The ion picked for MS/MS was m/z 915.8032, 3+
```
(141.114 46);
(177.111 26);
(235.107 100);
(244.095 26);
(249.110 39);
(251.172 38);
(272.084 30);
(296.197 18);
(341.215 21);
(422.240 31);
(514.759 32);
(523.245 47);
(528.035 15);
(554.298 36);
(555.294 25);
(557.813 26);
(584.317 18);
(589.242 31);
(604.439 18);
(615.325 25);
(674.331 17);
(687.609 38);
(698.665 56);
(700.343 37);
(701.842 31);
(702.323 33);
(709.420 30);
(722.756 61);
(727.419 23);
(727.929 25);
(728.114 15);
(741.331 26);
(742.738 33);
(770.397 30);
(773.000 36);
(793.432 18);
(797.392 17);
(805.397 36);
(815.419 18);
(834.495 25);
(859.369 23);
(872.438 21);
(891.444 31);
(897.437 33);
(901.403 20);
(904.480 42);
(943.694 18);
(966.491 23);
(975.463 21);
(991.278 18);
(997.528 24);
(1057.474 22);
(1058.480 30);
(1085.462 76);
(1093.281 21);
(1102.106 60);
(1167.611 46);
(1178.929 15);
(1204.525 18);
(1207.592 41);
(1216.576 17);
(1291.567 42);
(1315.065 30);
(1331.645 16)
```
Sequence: ISIPMC[Carbamidomethyl]LSLGLVGLSFC[Carbamidomethyl]GADVGGFFK
Estimated confidence: high
Elemental formula: C125H197N29O34S3 | Theoretical neutral mass: 2744.3740 Da | Protein: Neutral alpha-glucosidase AB (GANAB, Q14697) | Species: Homo sapiens | Precursor neutral mass: 2744.388 Da | Stretches of unproven order: I1-I3, P4-C6, S8-L14, G18-V21, G22-K26
Annotation:
```
(141.114 46) [unknown];
(177.111 26) [unknown];
(235.107 100) [unknown];
(244.095 26) [unknown];
(249.110 39) [unknown];
(251.172 38) [unknown];
(272.084 30) [unknown];
(296.197 18) [b3-H2O];
(341.215 21) [unknown];
(422.240 31) [unknown];
(514.759 32) [unknown];
(523.245 47) [unknown];
(528.035 15) [unknown];
(554.298 36) [unknown];
(555.294 25) [y5];
(557.813 26) [unknown];
(584.317 18) [unknown];
(589.242 31) [unknown];
(604.439 18) [unknown];
(615.325 25) [unknown];
(674.331 17) [a6];
(687.609 38) [unknown];
(698.665 56) [unknown];
(700.343 37) [unknown];
(701.842 31) [unknown];
(702.323 33) [b6];
(709.420 30) [unknown];
(722.756 61) [unknown];
(727.419 23) [unknown];
(727.929 25) [unknown];
(728.114 15) [unknown];
(741.331 26) [unknown];
(742.738 33) [unknown];
(770.397 30) [unknown];
(773.000 36) [unknown];
(793.432 18) [unknown];
(797.392 17) [b7-H2O];
(805.397 36) [unknown];
(815.419 18) [b7];
(834.495 25) [unknown];
(859.369 23) [unknown];
(872.438 21) [unknown];
(891.444 31) [unknown];
(897.437 33) [y9];
(901.403 20) [unknown];
(904.480 42) [unknown];
(943.694 18) [unknown];
(966.491 23) [unknown];
(975.463 21) [unknown];
(991.278 18) [unknown];
(997.528 24) [b9-H2O];
(1057.474 22) [y10];
(1058.480 30) [unknown];
(1085.462 76) [unknown];
(1093.281 21) [unknown];
(1102.106 60) [unknown];
(1167.611 46) [b11-H2O];
(1178.929 15) [unknown];
(1204.525 18) [y11];
(1207.592 41) [y23-H2O 2+];
(1216.576 17) [y23 2+];
(1291.567 42) [y12];
(1315.065 30) [unknown];
(1331.645 16) [unknown]
```

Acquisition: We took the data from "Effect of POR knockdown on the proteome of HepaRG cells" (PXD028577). Biological source: Homo sapiens. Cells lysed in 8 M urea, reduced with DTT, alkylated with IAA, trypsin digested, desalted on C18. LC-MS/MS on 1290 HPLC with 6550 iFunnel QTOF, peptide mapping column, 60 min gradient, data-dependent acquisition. Proteins were digested with trypsin. Run on 6550 iFunnel Q-TOF LC/MS.